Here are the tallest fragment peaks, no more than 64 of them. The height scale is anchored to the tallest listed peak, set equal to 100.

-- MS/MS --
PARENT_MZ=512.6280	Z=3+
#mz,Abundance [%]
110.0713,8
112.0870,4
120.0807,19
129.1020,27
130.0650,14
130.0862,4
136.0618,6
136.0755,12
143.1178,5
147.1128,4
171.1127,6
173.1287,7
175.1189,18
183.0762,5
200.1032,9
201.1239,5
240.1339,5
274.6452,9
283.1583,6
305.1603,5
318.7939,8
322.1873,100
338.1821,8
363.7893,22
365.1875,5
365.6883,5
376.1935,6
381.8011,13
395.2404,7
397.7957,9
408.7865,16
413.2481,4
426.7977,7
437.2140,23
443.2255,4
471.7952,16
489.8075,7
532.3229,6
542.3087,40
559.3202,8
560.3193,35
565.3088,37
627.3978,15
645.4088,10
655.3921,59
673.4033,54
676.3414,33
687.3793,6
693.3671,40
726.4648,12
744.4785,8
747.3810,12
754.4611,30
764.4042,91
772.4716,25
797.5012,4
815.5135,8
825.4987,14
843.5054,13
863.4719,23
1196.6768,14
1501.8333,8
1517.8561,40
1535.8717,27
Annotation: 112.0870 = imm R-17; 120.0807 = imm F; 143.1178 = VA-28 internal; 171.1127 = VA internal; 175.1189 = y1; 200.1032 = AQ internal; 274.6452 = y4-17^2; 283.1583 = y4^2; 305.1603 = y2-17; 322.1873 = y2; 338.1821 = y5-18^2; 395.2404 = b3-18; 413.2481 = b3; 437.2140 = y3; 443.2255 = AQKD internal; 532.3229 = a4; 542.3087 = b4-18; 560.3193 = b4; 565.3088 = y4; 645.4088 = a5; 655.3921 = b5-18; 673.4033 = b5; 676.3414 = y5-17; 693.3671 = y5; 744.4785 = a6; 747.3810 = y6-17; 754.4611 = b6-18; 764.4042 = y6; 772.4716 = b6; 815.5135 = a7; 825.4987 = b7-18; 843.5054 = b7; 863.4719 = y7; 1196.6768 = b10-18; 1535.8717 = precursor
Assignment: [+42.0106]-RLTFLVAQKDFR
P(correct): 85%
Other candidates: n/a
Monoisotopic mass: 1534.8620 Da
Precursor error: +0.1 ppm
Bond coverage: 9 of 11
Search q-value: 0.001
Source protein: Acetyl-CoA carboxylase 1 (ACACA, Q13085)
Location: 1326-1337

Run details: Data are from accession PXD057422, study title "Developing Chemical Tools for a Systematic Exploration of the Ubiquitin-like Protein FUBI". The material is from Homo sapiens. Experimental condition: strain: HEK293T; material: cell lysate pulldown; extract: neutravidin affinity pulldown. Peptides were produced with trypsin as the protease. The measurements were made on Orbitrap Exploris 480. Fragment m/z values are singly charged equivalents where a charge could be assigned, and as recorded otherwise.